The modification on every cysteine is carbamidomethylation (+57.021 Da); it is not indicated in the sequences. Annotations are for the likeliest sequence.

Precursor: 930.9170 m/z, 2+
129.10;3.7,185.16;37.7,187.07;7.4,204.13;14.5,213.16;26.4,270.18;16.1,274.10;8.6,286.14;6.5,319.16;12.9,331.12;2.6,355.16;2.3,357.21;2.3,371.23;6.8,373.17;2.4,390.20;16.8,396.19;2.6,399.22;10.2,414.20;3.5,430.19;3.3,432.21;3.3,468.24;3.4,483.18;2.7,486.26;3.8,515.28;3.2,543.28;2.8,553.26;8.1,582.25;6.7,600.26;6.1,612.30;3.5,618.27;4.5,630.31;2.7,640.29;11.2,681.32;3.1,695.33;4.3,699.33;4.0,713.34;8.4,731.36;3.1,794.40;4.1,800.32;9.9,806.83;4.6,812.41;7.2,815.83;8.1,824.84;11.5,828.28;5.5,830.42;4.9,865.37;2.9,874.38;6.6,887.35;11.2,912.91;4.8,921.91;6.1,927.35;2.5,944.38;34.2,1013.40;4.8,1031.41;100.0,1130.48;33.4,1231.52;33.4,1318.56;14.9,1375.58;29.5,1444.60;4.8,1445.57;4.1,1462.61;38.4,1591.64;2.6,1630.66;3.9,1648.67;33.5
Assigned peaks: 204.13 [y2] | 319.16 [y3] | 390.20 [y4] | 553.26 [y5] | 640.29 [y6] | 800.32 [y7] | 887.35 [y8] | 944.38 [y9] | 1031.41 [y10] | 1130.48 [y11] | 1231.52 [y12] | 1318.56 [y13] | 1375.58 [y14] | 1462.61 [y15] | 1591.64 [y16] | 1648.67 [y17] | 824.84 [y17²⁺] | 874.38 [y18²⁺] | 213.16 [b2] | 270.18 [b3] | 399.22 [b4] | 486.26 [b5] | 543.28 [b6] | 630.31 [b7] | 731.36 [b8] | 830.42 [b9] | 129.10 [y1-H2O] | 373.17 [y4-NH3] | 927.35 [y9-NH3] | 1013.40 [y10-H2O] | 1444.60 [y15-H2O] | 1445.57 [y15-NH3] | 1630.66 [y17-H2O] | 815.83 [y17-H2O²⁺] | 865.37 [y18-H2O²⁺] | 468.24 [b5-H2O] | 612.30 [b7-H2O] | 713.34 [b8-H2O] | 812.41 [b9-H2O] | 185.16 [a2] | 371.23 [a4] | 515.28 [a6] | 921.91 [precursor-H2O²⁺] | 187.07 [internal-GE] | 274.10 [internal-GES] | 286.14 [internal-VGE] | 331.12 [internal-GESG]
First choice: IVGESGSTVSGSCSYAN[Deamidated]GK, probability 99%
Elemental formula: C75H121N21O32S
Monoisotopic mass: 1859.8207 Da
Bonds covered: 17 of 18
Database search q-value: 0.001
Species: Candida albicans
Neutral mass: 1859.819 Da
Stretches of unproven order: G18-K19

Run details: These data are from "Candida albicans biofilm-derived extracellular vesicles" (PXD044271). The specimen is from Candida albicans. Experimental condition: strain: SC5314; material: biofilm-derived extracellular vesicles; medium: RPMI 1640 with HEPES; time: 48 h biofilm growth. The proteins were cleaved with trypsin. For these measurements the instrument was Q Exactive HF.